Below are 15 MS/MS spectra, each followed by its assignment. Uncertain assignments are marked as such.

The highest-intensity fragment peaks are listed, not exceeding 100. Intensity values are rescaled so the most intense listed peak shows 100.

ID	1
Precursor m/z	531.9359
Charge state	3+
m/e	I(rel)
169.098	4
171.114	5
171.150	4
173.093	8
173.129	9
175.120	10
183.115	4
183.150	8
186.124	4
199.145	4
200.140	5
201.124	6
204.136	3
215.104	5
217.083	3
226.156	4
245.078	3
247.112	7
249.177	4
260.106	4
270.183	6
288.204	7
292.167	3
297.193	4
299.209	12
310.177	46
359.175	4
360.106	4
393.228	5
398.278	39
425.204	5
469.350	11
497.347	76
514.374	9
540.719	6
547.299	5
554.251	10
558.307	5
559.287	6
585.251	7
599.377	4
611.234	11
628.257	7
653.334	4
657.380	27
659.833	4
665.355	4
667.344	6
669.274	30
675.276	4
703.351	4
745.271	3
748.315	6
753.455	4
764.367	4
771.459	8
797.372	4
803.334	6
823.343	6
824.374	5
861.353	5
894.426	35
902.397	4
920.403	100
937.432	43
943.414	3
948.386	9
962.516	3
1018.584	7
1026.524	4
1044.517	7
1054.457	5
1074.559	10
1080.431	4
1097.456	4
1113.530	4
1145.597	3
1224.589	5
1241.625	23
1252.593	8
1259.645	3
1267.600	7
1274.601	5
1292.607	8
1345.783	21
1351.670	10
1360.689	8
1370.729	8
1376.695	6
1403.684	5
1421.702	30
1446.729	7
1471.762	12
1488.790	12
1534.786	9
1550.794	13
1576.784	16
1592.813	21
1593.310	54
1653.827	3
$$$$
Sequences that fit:
* KAVVVC[Carbamidomethyl]PK[Carbamyl]DEDYK	0.90
Chemical formula: C69H112N18O23S
Monoisotopic mass: 1592.7868 Da
Mass error: -0.6 ppm
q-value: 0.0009
Precursor neutral mass: 1592.786 Da
Peak annotations:
b2-NH3: 183.12
b2: 200.14
b5++: 249.18
internal AVV: 270.18
y2-H2O: 292.17
b3: 299.21
y2: 310.18
internal VVC[Carbamidomethyl]: 359.18
internal DED: 360.11
b4: 398.28
y3: 425.20
a5: 469.35
b5: 497.35
y8-NH3++: 540.72
y4: 554.25
internal PK[Carbamyl]DED: 628.26
b6: 657.38
y5: 669.27
y6-NH3: 823.34
y7-NH3: 920.40
y7: 937.43
y8-NH3: 1080.43
y8: 1097.46
b11-NH3: 1267.60

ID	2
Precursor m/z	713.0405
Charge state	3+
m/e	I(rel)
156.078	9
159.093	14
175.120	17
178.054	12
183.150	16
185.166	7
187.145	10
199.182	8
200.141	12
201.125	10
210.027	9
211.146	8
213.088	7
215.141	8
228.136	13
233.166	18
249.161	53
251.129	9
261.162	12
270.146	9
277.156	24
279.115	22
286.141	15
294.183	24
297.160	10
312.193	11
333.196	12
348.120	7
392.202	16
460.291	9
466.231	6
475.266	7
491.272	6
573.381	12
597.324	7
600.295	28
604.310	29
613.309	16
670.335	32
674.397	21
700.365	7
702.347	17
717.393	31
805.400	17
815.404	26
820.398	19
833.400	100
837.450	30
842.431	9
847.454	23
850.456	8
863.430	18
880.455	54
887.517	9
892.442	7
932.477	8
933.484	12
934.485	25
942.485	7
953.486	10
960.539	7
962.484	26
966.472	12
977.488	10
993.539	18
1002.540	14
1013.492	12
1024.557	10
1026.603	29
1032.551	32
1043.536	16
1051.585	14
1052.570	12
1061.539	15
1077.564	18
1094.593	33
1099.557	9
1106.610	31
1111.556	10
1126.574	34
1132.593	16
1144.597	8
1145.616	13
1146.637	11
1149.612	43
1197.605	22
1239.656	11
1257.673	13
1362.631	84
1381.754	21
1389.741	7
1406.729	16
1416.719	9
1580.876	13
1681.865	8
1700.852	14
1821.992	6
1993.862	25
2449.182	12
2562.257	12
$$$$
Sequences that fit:
* HSQFIGYPITLYLEK[Carbamyl]ER	0.45
* HSQFLGYPITLYLEK[Carbamyl]ER	0.45
Precursor neutral mass: 2136.100 Da
Peak annotations (first sequence):
y1: 175.12
internal PIT-H2O: 294.18
internal PIT: 312.19
y3: 475.27
y4: 604.31
b5: 613.31
b6: 670.34
y5-NH3: 700.37
y5: 717.39
a7: 805.40
b7: 833.40
y6-NH3: 863.43
y6: 880.46
y7: 993.54
b9: 1043.54
y8-NH3: 1077.56
y8: 1094.59
b10-H2O: 1126.57
b10: 1144.60
b11-H2O: 1239.66
b11: 1257.67

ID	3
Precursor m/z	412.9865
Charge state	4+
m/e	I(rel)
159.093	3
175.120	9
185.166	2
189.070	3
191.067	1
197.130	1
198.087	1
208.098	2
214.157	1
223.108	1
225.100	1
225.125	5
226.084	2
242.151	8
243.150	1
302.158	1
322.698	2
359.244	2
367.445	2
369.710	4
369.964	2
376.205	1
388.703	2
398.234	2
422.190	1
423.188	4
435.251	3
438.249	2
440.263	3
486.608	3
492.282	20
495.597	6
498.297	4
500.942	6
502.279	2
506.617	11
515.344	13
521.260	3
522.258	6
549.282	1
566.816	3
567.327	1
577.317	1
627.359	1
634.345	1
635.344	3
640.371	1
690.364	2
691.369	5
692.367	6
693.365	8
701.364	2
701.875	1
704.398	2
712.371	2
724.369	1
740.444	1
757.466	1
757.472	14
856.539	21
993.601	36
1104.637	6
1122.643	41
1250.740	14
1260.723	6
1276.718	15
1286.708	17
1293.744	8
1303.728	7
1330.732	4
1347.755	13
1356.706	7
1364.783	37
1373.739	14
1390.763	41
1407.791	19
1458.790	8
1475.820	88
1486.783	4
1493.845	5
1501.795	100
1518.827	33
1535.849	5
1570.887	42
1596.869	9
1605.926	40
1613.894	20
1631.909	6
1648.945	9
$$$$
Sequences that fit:
* LQNK[Carbamyl]EHVIEALRR	0.85
* another sequence or form	0.15
Chemical formula: C70H121N25O21
Monoisotopic mass: 1647.9169 Da
Mass error: +0.0 ppm
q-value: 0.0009
Precursor neutral mass: 1647.917 Da
Peak annotations:
y1: 175.12
a2: 214.16
b2-NH3: 225.13
b2: 242.15
y5++: 322.70
b12+++: 492.28
y4: 515.34
y5-NH3: 627.36
y11++: 704.40
y6-NH3: 740.44
y6: 757.47
y7: 856.54
y8: 993.60
y9-H2O: 1104.64
y9: 1122.64
y10-NH3: 1276.72
y10: 1293.74
y11-NH3: 1390.76
y11: 1407.79
y12-NH3: 1518.83
y12: 1535.85

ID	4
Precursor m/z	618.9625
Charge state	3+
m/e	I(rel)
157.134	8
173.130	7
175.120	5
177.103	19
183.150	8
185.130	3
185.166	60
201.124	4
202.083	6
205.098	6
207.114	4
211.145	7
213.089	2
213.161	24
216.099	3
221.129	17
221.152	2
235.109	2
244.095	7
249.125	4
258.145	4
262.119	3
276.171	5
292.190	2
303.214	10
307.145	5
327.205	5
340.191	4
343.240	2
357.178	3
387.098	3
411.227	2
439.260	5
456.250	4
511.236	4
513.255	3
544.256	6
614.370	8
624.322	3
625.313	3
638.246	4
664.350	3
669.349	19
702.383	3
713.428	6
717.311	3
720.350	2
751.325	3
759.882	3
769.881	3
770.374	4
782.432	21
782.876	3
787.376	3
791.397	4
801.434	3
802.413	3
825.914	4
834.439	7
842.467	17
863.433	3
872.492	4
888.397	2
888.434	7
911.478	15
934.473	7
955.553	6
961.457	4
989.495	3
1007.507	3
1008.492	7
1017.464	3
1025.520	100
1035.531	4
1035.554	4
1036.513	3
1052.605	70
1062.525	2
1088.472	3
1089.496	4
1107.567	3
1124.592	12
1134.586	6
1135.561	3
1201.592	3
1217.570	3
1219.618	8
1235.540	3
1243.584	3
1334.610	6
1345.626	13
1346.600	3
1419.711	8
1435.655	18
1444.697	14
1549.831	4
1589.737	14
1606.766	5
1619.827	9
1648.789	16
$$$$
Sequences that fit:
* TFK[Carbamyl]TVFAEHISDEC[Carbamidomethyl]K	0.40
* another sequence or form	0.60
Precursor neutral mass: 1853.866 Da
Peak annotations:
a2: 221.13
b2: 249.13
y2: 307.15
y5: 638.25
y6: 751.33
y7: 888.40
y9: 1088.47
y10: 1235.54
y11: 1334.61
b12: 1419.71
y12: 1435.66
y13-NH3: 1589.74
y13: 1606.77

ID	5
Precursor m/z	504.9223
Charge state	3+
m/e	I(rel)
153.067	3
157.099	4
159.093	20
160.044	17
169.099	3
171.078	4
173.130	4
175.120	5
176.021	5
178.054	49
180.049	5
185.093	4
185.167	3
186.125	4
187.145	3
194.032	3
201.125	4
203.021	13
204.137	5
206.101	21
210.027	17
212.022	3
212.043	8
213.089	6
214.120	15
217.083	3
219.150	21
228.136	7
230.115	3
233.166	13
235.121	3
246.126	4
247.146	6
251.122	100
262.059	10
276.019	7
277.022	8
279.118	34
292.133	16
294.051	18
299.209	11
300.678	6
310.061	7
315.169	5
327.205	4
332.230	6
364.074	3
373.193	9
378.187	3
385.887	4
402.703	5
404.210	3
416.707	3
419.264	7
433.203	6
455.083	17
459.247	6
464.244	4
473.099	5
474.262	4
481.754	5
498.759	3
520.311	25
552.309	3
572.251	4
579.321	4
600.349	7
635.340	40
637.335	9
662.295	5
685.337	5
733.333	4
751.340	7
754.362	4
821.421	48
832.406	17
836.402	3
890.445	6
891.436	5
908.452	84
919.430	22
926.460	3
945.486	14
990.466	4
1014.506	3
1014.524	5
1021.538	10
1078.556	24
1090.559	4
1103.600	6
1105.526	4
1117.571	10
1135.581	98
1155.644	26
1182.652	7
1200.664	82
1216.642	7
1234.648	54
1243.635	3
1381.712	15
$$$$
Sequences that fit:
* MFVGGLSWDTSKK[Carbamidomethyl]	0.45
* MFVGGLSWDTSK[Carbamidomethyl]K	0.30
* another sequence or form	0.25
Precursor neutral mass: 1511.745 Da
Peak annotations (first sequence):
internal VG: 157.10
imm W: 159.09
internal LS-CO: 173.13
y1-H2O: 186.13
internal LS: 201.13
y1: 204.14
internal VGG: 214.12
internal DT: 217.08
internal FV-CO: 219.15
internal GGL: 228.14
internal FV: 247.15
a2: 251.12
b2: 279.12
internal GGLS: 315.17
internal VGGL: 327.21
y2: 332.23
b3: 378.19
y6-NH3++: 402.70
y3: 419.26
y4: 520.31
y5: 635.34
y6: 821.42
y7-H2O: 890.45
y7: 908.45
y8: 1021.54
y9: 1078.56
y10-H2O: 1117.57
y10: 1135.58
y11-H2O: 1216.64
y11: 1234.65
y12: 1381.71

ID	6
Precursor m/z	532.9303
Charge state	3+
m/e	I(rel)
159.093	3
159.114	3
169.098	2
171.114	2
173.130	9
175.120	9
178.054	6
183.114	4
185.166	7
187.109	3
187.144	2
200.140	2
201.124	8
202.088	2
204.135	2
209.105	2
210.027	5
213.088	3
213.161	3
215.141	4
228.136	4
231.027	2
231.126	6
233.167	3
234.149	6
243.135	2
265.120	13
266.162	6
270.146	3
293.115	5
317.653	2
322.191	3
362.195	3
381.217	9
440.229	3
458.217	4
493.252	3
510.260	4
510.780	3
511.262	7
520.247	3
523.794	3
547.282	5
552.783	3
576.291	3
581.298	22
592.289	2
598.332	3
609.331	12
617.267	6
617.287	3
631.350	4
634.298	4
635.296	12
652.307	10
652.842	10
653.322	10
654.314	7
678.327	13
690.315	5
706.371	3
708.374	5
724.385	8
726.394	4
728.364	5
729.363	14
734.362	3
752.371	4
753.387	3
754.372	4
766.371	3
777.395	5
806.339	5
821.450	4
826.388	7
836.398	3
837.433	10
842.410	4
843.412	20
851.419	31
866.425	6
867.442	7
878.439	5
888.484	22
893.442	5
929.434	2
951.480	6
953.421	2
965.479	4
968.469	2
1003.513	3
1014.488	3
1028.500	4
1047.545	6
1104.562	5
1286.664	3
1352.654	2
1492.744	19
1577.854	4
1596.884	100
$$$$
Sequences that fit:
* YESLTDPSK[Carbamidomethyl]LDSGK	0.30
* YESLTDPSKLD[Carbamidomethyl]SGK	0.05
* another sequence or form	0.65
Precursor neutral mass: 1595.769 Da
Peak annotations (first sequence):
y2-NH3: 187.11
y2: 204.14
a2: 265.12
b2: 293.12
y9-H2O++: 493.25
y10++: 552.78
y11++: 609.33
y12++: 652.84
y8: 888.48
y9: 1003.51
y10: 1104.56
y12-H2O: 1286.66

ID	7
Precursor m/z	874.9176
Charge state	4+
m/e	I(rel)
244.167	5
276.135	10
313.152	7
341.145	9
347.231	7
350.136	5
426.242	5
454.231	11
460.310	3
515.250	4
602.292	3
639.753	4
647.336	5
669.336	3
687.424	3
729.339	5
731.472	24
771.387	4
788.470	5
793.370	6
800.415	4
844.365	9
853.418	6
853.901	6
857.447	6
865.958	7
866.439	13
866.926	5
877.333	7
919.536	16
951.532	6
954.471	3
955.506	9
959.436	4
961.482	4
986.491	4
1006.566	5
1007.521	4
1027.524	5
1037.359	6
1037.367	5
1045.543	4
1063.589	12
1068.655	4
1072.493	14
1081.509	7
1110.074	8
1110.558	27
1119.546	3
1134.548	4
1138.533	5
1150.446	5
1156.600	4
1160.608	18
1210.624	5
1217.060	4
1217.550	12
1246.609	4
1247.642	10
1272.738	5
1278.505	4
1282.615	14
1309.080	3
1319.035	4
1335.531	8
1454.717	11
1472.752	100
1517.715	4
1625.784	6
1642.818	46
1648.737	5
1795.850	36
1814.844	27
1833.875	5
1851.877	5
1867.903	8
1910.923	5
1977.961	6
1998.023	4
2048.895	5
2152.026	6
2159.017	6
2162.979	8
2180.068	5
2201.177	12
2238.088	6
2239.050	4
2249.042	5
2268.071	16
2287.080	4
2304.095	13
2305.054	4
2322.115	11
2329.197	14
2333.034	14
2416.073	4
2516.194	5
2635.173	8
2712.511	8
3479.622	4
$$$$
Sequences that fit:
* [Carbamidomethyl]-KEAESC[Carbamidomethyl]DC[Carbamidomethyl]LQGFQLTHSLGGGTGSGMGTLLISK	0.15
* [Carbamidomethyl]-KEAESC[Carbamidomethyl]DC[Carbamidomethyl]LQGFQLTHSLGGGTGSGMGTLLLSK	0.15
* K[Carbamidomethyl]EAESC[Carbamidomethyl]DC[Carbamidomethyl]LQGFQLTHSLGGGTGSGMGTLLISK	0.05
* another sequence or form	0.65
Precursor neutral mass: 3495.641 Da
Peak annotations (first sequence):
y3: 347.23
y4: 460.31
b4: 515.25
b10++: 639.75
y7: 731.47
b7: 877.33
y9: 919.54
y10: 1006.57
b8: 1037.37
y11: 1063.59
b18-H2O++: 1072.49
y23++: 1110.07
b9: 1150.45
b22++: 1217.55
b10: 1278.51
b25-H2O++: 1309.08
b11: 1335.53
y21-NH3: 1998.02
b17: 2048.90
y23-H2O: 2201.18
a21: 2305.05
y24-H2O: 2329.20
b21: 2333.03
b22-H2O: 2416.07
b25: 2635.17

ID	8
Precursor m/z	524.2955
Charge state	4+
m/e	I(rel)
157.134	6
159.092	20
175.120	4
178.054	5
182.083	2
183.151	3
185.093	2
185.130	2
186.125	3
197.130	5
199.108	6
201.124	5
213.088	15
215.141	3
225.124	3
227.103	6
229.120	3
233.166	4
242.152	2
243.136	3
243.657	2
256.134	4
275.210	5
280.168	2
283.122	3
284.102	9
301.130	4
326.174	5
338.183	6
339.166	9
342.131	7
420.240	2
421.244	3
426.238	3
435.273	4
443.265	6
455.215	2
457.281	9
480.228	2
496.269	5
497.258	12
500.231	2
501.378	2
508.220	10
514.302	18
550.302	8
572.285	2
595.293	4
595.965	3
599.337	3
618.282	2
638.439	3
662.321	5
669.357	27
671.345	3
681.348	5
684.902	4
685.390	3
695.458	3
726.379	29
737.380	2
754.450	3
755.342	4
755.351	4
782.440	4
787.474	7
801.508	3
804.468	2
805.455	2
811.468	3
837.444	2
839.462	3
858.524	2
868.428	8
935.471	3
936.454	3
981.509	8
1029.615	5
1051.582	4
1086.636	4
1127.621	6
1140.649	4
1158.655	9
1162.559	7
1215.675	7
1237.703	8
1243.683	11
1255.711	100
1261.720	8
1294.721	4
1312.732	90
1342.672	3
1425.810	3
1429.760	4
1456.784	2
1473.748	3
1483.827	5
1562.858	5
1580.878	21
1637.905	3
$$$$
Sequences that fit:
* [Carbamidomethyl]-SKGLAPDLPEDLYHLIKK	0.65
* SK[Carbamidomethyl]GLAPDLPEDLYHLIKK	0.05
* another sequence or form	0.30
Precursor neutral mass: 2093.153 Da
Peak annotations (first sequence):
internal GLA: 242.15
b2-NH3: 256.13
y2: 275.21
internal PDL: 326.17
internal PED: 342.13
b8++: 420.24
b4-NH3: 426.24
b4: 443.27
internal DLPE: 455.22
y4: 501.38
b5: 514.30
internal PEDLY: 618.28
y5: 638.44
y11++: 684.90
b7: 726.38
internal PEDLYH: 755.34
y6: 801.51
a8: 811.47
b8: 839.46
y8: 1029.62
y9-H2O: 1140.65
y9: 1158.66
y10-H2O: 1237.70
y10: 1255.71
y12: 1483.83
y13-H2O: 1562.86
y13: 1580.88

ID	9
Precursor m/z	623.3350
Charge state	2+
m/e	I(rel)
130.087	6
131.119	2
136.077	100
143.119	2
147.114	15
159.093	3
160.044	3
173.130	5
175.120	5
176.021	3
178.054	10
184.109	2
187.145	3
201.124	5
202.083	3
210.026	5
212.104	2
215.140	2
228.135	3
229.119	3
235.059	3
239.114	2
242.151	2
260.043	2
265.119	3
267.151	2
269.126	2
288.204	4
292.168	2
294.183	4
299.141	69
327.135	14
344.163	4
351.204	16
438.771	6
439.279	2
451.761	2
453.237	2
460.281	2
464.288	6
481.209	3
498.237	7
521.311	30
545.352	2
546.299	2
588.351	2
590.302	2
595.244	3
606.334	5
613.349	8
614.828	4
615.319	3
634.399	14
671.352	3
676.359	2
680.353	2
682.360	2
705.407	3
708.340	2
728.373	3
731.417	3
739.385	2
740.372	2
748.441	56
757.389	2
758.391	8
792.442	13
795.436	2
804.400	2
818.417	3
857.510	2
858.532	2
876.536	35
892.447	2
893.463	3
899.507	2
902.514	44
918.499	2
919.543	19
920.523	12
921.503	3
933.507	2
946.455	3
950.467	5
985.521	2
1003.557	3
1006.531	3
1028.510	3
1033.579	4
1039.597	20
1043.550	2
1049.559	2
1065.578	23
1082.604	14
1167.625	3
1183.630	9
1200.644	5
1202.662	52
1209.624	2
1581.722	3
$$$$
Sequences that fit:
* YYK[Carbamyl]NIGLGFK	0.90
Chemical formula: C60H88N14O15
Monoisotopic mass: 1244.6554 Da
Mass error: +0.1 ppm
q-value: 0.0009
Precursor neutral mass: 1244.655 Da
Peak annotations:
y1-NH3: 130.09
imm Y: 136.08
y1: 147.11
internal NI: 228.14
y2: 294.18
a2: 299.14
b2: 327.14
y3: 351.20
y8-NH3++: 451.76
y4: 464.29
b3-NH3: 481.21
b3: 498.24
y5: 521.31
parent-NH3++: 614.83
y6: 634.40
b5-NH3: 708.34
y7-NH3: 731.42
y7: 748.44
y8-NH3: 902.51
y8: 919.54
y9-NH3: 1065.58
y9: 1082.60

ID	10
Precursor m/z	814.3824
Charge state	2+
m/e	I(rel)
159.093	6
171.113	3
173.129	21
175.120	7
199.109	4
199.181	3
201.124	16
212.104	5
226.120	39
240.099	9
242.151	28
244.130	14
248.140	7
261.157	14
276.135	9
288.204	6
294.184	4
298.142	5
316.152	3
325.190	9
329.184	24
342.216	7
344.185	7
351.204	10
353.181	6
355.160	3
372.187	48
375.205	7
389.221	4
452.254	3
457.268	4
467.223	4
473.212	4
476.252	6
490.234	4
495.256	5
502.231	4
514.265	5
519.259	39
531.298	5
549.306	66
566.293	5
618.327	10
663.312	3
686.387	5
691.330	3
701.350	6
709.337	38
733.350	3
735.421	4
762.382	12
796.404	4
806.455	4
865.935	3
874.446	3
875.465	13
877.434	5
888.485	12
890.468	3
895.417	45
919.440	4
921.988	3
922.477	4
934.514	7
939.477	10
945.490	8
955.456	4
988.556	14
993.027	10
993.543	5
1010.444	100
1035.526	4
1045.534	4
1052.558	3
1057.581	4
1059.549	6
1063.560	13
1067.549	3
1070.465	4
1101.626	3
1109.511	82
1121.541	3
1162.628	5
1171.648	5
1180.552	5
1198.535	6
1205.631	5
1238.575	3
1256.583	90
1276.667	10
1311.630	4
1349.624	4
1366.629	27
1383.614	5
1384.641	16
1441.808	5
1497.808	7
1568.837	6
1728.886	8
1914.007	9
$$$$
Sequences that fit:
* [Carbamyl]-SIQFVDWC[Carbamidomethyl]PTGFK	0.90
Chemical formula: C75H106N18O21S
Monoisotopic mass: 1626.7501 Da
Mass error: +0.1 ppm
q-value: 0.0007
Precursor neutral mass: 1626.750 Da
Peak annotations:
imm W: 159.09
internal PT-CO: 171.11
internal PT: 199.11
b2-H2O: 226.12
internal IQ: 242.15
b2: 244.13
internal QF-CO: 248.14
internal QF: 276.14
y2: 294.18
y3: 351.20
b3-NH3: 355.16
b3: 372.19
internal QFV: 375.21
internal IQF: 389.22
y4: 452.25
internal QFVD: 490.23
b4-NH3: 502.23
b4: 519.26
y5-H2O: 531.30
y5: 549.31
b5: 618.33
y6-H2O: 691.33
y6: 709.34
b6: 733.35
y7: 895.42
b7: 919.44
y8: 1010.44
y9: 1109.51
y10-H2O: 1238.58
y10: 1256.58
y11-H2O: 1366.63
y11: 1384.64

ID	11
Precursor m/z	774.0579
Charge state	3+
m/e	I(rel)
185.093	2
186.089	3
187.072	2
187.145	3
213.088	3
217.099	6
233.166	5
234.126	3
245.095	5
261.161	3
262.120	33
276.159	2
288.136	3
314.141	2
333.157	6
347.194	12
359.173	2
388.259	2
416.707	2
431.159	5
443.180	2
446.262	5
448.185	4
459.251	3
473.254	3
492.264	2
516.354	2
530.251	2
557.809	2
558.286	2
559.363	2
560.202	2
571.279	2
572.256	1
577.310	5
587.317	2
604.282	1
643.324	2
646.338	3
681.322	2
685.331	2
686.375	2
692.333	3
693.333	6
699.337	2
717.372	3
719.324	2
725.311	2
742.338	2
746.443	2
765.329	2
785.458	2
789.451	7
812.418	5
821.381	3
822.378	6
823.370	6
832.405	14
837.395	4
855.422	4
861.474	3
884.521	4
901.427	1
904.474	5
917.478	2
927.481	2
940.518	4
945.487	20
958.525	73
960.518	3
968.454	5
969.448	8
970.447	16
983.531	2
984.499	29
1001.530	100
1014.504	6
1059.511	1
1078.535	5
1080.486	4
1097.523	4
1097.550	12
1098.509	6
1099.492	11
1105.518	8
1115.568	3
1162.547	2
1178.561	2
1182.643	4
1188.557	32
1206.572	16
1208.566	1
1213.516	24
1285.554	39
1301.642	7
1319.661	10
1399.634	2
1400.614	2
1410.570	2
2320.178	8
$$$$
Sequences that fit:
* LFTFHADIC[Carbamidomethyl]TLPDTEK[Carbamyl]QIK	0.90
Chemical formula: C104H162N26O32S
Monoisotopic mass: 2319.1569 Da
Mass error: -2.2 ppm
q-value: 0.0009
Precursor neutral mass: 2319.152 Da
Peak annotations:
a2: 233.17
b2: 261.16
y3: 388.26
b7++: 416.71
internal PDTE: 443.18
b8++: 473.25
y8-H2O++: 492.26
y9++: 557.81
y4: 559.36
b5: 646.34
b6: 717.37
internal PDTEK[Carbamyl]Q: 742.34
y6: 789.45
b7: 832.41
y7: 904.47
b8-H2O: 927.48
b8: 945.49
y8-H2O: 983.53
y8-NH3: 984.50
y8: 1001.53
b18-H2O++: 1078.54
b9: 1105.52
b10-H2O: 1188.56
b10: 1206.57
b11-H2O: 1301.64
b11: 1319.66
parent: 2320.18

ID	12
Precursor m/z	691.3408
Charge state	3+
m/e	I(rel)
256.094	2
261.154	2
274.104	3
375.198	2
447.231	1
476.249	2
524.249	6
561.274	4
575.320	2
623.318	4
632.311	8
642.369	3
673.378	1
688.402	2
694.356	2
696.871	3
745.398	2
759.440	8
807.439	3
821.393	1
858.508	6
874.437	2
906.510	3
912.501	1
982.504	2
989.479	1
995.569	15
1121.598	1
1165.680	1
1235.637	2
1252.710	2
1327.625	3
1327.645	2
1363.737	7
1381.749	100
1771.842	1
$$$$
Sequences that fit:
* KVWLDPNETN[Deamidated]EIANANSR	0.90
Chemical formula: C88H138N26O32
Monoisotopic mass: 2070.9970 Da
Mass error: +1.7 ppm
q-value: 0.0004
Precursor neutral mass: 2071.001 Da
Peak annotations:
y4: 447.23
y5: 561.27
y6: 632.31
b5: 642.37
y7: 745.40
y8: 874.44
b8: 982.50
y9: 989.48
b11: 1327.63

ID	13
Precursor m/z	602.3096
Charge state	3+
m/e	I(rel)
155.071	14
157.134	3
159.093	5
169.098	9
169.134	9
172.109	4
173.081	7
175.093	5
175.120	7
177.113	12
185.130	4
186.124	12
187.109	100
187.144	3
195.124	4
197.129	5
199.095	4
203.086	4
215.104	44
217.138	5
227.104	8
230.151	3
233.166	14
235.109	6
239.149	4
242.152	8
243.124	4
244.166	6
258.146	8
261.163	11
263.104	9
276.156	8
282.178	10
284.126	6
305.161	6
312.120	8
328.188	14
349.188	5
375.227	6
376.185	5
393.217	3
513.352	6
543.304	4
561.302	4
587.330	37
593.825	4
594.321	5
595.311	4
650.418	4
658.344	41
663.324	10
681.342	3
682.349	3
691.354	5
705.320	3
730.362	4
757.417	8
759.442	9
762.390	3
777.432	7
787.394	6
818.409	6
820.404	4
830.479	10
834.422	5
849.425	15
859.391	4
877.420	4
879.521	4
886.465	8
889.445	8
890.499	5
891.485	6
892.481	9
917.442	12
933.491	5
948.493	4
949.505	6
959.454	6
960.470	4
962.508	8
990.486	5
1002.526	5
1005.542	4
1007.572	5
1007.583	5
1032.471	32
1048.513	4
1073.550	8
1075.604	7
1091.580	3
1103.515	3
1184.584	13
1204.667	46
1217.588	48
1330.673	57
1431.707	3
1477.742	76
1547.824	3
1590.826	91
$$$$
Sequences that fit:
* DVLFLK[Carbamidomethyl]DC[Carbamidomethyl]VGPEVEK	0.75
* another sequence or form	0.25
Precursor neutral mass: 1803.907 Da
Peak annotations:
a2: 187.11
b2: 215.10
internal PE: 227.10
internal LF-CO: 233.17
y2-H2O: 258.15
internal LF: 261.16
y2: 276.16
internal GPE: 284.13
b3: 328.19
y3: 375.23
internal FLK[Carbamidomethyl]D: 561.30
y6: 658.34
y12-H2O++: 730.36
y7: 757.42
y8: 917.44
y9: 1032.47
b8: 1048.51
y10: 1217.59
y11: 1330.67
y12: 1477.74
y13: 1590.83

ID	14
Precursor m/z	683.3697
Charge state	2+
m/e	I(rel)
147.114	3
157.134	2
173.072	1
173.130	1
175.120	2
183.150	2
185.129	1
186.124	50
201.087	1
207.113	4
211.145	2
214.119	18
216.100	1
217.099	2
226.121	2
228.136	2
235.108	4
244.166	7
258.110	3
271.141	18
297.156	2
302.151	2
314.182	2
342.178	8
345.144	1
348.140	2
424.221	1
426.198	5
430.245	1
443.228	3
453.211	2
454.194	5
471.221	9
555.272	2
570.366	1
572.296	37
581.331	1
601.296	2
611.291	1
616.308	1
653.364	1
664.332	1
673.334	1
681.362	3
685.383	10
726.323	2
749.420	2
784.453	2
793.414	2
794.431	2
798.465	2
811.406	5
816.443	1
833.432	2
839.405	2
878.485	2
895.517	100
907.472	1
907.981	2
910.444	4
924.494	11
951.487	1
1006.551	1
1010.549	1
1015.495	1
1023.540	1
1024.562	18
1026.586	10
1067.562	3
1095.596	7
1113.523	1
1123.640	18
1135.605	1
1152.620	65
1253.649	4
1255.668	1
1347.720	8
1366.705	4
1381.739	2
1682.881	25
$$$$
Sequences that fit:
* [Carbamidomethyl]-GVGAEPLLPWNR	0.50
* another sequence or form	0.50
Precursor neutral mass: 1364.725 Da
Peak annotations:
y1: 175.12
internal PL-CO: 183.15
a2: 186.12
internal AE: 201.09
internal PL: 211.15
b2: 214.12
internal VGA: 228.14
internal GAE: 258.11
b3: 271.14
a4: 314.18
b4: 342.18
a5: 443.23
b5-H2O: 453.21
b5: 471.22
y4-NH3: 555.27
y4: 572.30
a7: 653.36
b7: 681.36
y5: 685.38
y6: 798.47
y7-NH3: 878.49
y7: 895.52
y8-H2O: 1006.55
y8: 1024.56
y9: 1095.60
y10: 1152.62

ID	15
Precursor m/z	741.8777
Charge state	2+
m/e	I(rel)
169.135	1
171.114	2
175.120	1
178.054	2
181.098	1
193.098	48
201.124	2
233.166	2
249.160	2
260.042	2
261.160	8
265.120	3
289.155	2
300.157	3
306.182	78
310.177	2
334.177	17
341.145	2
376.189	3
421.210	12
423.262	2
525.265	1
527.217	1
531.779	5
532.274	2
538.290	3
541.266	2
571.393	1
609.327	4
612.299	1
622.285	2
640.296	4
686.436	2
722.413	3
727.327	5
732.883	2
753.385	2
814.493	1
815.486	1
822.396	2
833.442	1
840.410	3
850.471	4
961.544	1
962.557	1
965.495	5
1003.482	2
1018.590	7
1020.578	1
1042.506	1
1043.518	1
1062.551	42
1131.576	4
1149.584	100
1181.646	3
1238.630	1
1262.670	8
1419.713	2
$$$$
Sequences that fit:
* [Carbamidomethyl]-YISPDQLADLYK	0.85
* another sequence or form	0.15
Chemical formula: C68H103N15O22
Monoisotopic mass: 1481.7402 Da
Mass error: +0.4 ppm
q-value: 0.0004
Precursor neutral mass: 1481.741 Da
Peak annotations:
a1: 193.10
internal IS: 201.12
internal LAD: 300.16
a2: 306.18
y2: 310.18
b2: 334.18
internal PDQ: 341.15
b3: 421.21
y3: 423.26
internal PDQLA: 525.27
y9++: 531.78
y4: 538.29
y5: 609.33
internal PDQLAD: 640.30
y6: 722.41
y7-NH3: 833.44
y7: 850.47
y8: 965.50
y9: 1062.55
y10-H2O: 1131.58
y10: 1149.58
y11: 1262.67

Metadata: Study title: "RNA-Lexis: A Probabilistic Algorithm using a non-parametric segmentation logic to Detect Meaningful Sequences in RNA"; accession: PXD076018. The sample analysed here came from Homo sapiens. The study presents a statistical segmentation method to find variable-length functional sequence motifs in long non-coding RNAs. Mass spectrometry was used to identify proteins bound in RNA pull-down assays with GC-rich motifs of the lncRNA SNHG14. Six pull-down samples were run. Digested with trypsin. The data come from Orbitrap Exploris 480. Fragment peaks have been charge-reduced to 1+ wherever their charge could be determined.